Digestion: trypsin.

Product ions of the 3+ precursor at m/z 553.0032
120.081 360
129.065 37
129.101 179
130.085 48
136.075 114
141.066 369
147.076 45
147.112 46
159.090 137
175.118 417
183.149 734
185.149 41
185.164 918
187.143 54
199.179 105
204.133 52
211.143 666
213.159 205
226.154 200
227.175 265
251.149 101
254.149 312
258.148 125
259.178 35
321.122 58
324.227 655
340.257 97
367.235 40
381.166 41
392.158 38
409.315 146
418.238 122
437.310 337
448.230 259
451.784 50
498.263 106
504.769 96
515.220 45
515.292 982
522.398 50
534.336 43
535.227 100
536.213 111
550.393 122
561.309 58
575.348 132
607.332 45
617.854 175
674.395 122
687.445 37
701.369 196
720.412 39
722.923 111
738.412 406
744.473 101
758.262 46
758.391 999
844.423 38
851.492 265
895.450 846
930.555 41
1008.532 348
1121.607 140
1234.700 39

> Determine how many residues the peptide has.
Peptide length = 15 residues.

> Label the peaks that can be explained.
175.118	y_1 +R
418.238	y_4 +GSV
515.292	y_5 +P
258.148	y_5++
701.369	y_6 +W
758.391	y_7 +G
895.450	y_8 +H
448.230	y_8++
1008.532	y_9 +L
504.769	y_9++
1121.607	y_10 +L
561.309	y_10++
1234.700	y_11 +L
617.854	y_11++
674.395	y_12++ +L
722.923	y_13++ +P
213.159	b_2 +VL
498.263	y_5-NH3
185.164	a_2
183.149	internal-LP-CO
199.179	internal-LL-CO
211.143	internal-LP
227.175	internal-LL
251.149	internal-LH
324.227	internal-LPL
340.257	internal-LLL
381.166	internal-HGW
437.310	internal-LPLL
550.393	internal-PLLLL
159.090	imm(W)

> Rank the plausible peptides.
VLPLLLLHGWPGSVR 99%